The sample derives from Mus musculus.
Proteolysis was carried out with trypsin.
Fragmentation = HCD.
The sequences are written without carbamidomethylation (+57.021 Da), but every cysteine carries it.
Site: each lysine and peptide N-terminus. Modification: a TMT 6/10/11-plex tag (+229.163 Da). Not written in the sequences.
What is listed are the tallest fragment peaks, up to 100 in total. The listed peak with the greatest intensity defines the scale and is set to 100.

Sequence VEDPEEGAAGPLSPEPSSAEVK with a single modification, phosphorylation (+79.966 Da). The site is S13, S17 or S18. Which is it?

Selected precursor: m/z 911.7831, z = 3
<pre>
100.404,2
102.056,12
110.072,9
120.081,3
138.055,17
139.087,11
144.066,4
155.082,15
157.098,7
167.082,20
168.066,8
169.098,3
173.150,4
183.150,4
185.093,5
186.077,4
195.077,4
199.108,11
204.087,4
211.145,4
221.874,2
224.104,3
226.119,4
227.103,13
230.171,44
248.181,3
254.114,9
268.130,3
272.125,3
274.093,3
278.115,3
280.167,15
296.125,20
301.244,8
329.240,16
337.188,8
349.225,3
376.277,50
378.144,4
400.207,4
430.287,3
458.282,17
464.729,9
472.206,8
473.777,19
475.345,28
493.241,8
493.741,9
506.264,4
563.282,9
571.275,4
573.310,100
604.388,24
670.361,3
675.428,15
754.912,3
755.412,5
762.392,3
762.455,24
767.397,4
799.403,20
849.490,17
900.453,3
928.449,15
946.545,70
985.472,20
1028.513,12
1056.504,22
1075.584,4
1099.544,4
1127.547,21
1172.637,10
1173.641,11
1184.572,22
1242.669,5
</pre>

There is a fit between y7^2 at 473.777, y6 at 849.490 and y7 at 946.545 and S13, and none between y7^2 at 473.777, y6 at 849.490 and y7 at 946.545 and S17. The site that agrees with y7^2 at 473.777, y5 at 762.455 and y7 at 946.545 is S13 and not S18. The site is S13: VEDPEEGAAGPLS(ph)PEPSSAEVK.

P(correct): 99%
Peaks accounted for: 376.277 -> y1 +K, 475.345 -> y2 +V, 604.388 -> y3 +E, 675.428 -> y4 +A, 762.455 -> y5 +S, 849.490 -> y6 +S, 946.545 -> y7 +P, 473.777 -> y7^2, 1075.584 -> y8 +E, 1172.637 -> y9 +P, 329.240 -> b1 +V, 458.282 -> b2 +E, 573.310 -> b3 +D, 670.361 -> b4 +P, 799.403 -> b5 +E, 928.449 -> b6 +E, 985.472 -> b7 +G, 1056.504 -> b8 +A, 1127.547 -> b9 +A, 1184.572 -> b10 +G, 754.912 -> y13-H3PO4^2, 301.244 -> a1, 430.287 -> a2, 900.453 -> a6, 1028.513 -> a8, 1099.544 -> a9, 155.082 -> int GP, 157.098 -> int PS-CO, 167.082 -> int PS-H2O, 183.150 -> int PL-CO, 185.093 -> int PS, 199.108 -> int PE-CO, 211.145 -> int PL, 226.119 -> int AGP, 227.103 -> int PE, 254.114 -> int PSS-H2O, 272.125 -> int PSS, 378.144 -> int PLS(ph), 472.206 -> int PSSAE, 571.275 -> int PSSAEV, 102.056 -> E immonium, 230.171 -> cleaved tag, 755.412 -> y13-H3PO4^2 M+1, 1173.641 -> y9 M+1